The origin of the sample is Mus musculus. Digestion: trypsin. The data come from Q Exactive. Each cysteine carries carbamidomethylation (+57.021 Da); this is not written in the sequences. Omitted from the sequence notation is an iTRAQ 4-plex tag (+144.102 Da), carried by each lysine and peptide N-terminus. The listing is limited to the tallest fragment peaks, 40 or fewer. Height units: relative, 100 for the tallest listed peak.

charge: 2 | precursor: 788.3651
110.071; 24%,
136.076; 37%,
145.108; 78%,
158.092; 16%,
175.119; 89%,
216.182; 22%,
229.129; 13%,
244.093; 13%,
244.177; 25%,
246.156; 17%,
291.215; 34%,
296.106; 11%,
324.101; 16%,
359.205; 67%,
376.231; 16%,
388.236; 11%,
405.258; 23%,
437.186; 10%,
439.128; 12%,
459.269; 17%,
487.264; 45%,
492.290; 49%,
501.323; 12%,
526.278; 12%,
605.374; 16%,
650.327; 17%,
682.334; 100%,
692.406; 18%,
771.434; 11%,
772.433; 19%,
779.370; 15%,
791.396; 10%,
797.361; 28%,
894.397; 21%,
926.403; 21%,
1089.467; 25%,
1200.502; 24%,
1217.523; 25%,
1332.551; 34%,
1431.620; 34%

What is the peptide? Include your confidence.
VDQYEDCYLAR (prob. 99%)

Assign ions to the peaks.
136.076,Y immonium
145.108,cleaved tag
158.092,y1-NH3
175.119,y1
216.182,a1
229.129,y2-NH3
244.093,int DQ
244.177,b1
246.156,y2
296.106,int CY-CO
324.101,int CY
359.205,b2
437.186,int CYL
439.128,int DCY
459.269,a3
487.264,b3
650.327,b4
682.334,y5
779.370,b5
797.361,y6
894.397,b6
926.403,y7
1089.467,y8
1200.502,y9-NH3
1217.523,y9
1332.551,y10

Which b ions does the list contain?
b1, b2, b3, b4, b5 and b6.